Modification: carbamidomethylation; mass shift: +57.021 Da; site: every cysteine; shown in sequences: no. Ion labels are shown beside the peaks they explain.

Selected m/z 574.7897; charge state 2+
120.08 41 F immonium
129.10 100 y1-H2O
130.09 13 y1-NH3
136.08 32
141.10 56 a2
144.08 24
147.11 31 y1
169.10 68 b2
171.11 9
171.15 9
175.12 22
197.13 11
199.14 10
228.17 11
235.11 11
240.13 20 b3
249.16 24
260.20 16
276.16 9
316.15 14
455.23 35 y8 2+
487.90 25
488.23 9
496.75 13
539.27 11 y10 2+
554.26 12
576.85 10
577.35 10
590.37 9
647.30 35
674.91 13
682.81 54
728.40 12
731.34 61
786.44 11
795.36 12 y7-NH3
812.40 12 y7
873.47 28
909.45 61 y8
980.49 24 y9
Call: APAPNFTATMK
How sure: 99%
Modified residues: none | Explained intensity: 49% | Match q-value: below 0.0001 | Precursor neutral mass: 1147.565 Da | Residues the ladder does not order: N5-M10

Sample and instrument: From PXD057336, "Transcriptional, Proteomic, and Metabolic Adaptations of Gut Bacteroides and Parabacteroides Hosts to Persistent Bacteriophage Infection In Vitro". For digestion, trypsin was used. Precursors were fragmented using HCD; instrument: Orbitrap Exploris 480.